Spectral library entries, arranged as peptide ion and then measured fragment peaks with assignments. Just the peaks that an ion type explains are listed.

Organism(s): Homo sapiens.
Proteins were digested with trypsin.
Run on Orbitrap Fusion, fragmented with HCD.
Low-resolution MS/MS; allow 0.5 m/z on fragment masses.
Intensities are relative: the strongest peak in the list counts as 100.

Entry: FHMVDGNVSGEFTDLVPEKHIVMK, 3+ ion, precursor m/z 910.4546
"129.1","25" y1-H2O
"147.2","33" y1
"189.1","22" y3²⁺
"257.2","22" a2
"285.2","95" b2
"416.2","48" b3
"491.5","29" y8²⁺
"627.4","18" y5
"769.0","18" b14²⁺
"801.4","17" b7
"981.5","100" y8
"982.5","52" y8 M+1
"1173.5","18" b11
"1193.6","23" y10
"1223.3","34" y22²⁺
"1291.6","81" y23²⁺
"1308.7","24" y11
"1320.6","22" b12
"1421.7","21" b13
"1422.6","18" b13 M+1
Posterior probability: 99%

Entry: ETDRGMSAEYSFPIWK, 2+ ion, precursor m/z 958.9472
"129.1","20" y1-H2O
"147.1","25" y1
"159.1","51" imm. W
"203.2","14" a2
"315.2","23" y2-H2O
"333.2","100" y2
"543.4","66" y4
"544.3","23" y4 M+1
"605.4","14" y10-H2O²⁺ or b11-H2O²⁺
"614.3","10" y10²⁺ or b11²⁺
"690.4","12" y5 or b6
"786.5","11" y13²⁺
"950.1","36" prec-H2O²⁺
"977.4","19" b9
"1140.5","14" b10
"1209.5","15" b11-H2O
"1227.5","22" b11 or y10
"1374.6","70" b12
"1375.6","35" b12 M+1
"1556.7","19" a14
"1584.7","31" b14
"1585.7","23" b14 M+1
Posterior probability: 99%